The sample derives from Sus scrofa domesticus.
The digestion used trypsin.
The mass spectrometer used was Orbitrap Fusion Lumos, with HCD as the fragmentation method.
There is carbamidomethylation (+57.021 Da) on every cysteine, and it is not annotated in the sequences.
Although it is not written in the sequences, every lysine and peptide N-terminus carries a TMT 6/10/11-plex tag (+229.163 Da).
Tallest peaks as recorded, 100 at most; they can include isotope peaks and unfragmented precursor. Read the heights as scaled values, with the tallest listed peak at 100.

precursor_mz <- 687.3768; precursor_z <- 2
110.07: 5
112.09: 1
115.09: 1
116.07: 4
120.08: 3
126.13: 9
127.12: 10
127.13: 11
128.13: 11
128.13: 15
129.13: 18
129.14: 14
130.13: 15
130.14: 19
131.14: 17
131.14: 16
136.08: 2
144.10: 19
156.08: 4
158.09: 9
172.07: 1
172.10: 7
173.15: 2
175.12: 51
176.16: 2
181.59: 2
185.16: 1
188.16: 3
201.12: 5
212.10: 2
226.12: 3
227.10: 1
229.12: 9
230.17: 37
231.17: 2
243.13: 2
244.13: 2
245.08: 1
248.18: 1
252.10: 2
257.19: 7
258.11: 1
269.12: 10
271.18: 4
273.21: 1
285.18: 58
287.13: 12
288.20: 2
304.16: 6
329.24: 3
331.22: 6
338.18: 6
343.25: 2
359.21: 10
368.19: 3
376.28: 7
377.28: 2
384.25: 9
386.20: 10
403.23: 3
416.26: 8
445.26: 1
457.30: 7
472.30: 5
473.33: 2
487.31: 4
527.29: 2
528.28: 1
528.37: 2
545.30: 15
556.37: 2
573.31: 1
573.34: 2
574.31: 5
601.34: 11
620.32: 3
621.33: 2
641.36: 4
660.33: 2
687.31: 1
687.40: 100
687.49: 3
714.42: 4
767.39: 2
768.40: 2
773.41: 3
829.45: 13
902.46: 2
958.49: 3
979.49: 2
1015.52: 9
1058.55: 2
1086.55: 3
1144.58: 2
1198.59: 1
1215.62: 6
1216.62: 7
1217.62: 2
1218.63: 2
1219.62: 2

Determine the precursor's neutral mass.
From (m/z − 1.00728) × 2 we get 1372.739 Da.

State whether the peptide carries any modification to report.
Modifications to report: none.

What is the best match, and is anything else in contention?
ELELDEGALR
Reliability: 99%
Alternative assignments: none

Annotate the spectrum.
y1 = 175.12, y2 = 288.20, y4 = 416.26, y5 = 545.30, y6 = 660.33, y7 = 773.41, y8 = 902.46, b1 = 359.21, b2 = 472.30, b3 = 601.34, b4 = 714.42, b5 = 829.45, b6 = 958.49, b7 = 1015.52, b8 = 1086.55, y1-NH3 = 158.09, y2-NH3 = 271.18, y5-H2O = 527.29, y5-NH3 = 528.28, a1 = 331.22, a3 = 573.34, a8 = 1058.55, internal EGA = 258.11, immonium R-NH3 = 112.09, tag ion = 230.17, tag reporter = 126.13, tag reporter = 127.12, tag reporter = 127.13, tag reporter = 128.13, tag reporter = 128.13, tag reporter = 129.13, tag reporter = 129.14, tag reporter = 130.13, tag reporter = 130.14, tag reporter = 131.14, tag reporter = 131.14, tag ion+i = 231.17

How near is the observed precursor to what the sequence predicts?
The theoretical m/z is 687.3773, which gives an error of -0.8 ppm.

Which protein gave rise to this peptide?
Serine-protein kinase ATM (ATM, Q6PQD5), residues 2445 to 2454.